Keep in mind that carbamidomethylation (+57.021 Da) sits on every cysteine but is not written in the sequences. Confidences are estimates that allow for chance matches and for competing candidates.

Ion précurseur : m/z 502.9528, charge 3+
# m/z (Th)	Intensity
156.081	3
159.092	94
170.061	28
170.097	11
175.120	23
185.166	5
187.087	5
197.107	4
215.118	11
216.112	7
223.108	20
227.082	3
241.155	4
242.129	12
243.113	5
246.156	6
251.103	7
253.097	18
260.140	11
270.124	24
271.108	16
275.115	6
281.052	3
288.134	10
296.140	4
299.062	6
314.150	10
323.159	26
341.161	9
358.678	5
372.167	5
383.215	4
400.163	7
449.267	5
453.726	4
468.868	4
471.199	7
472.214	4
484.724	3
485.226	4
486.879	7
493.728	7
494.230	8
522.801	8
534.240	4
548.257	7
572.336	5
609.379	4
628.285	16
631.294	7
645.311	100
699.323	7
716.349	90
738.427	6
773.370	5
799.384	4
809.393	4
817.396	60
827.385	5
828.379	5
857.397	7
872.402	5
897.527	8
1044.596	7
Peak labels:
175.120 → y1
223.108 → a2
251.103 → b2
449.267 → y8++
522.801 → y9++
572.336 → y10++
897.527 → y8
1044.596 → y9
Potential peptides:
1) SYIVFGE[-18.0106]LKKQGR: 30%
Precursor neutral mass: 1505.837 Da

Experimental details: Taxon: Chlamydomonas reinhardtii. The protease used was trypsin. Instrument of acquisition: Orbitrap Exploris 480.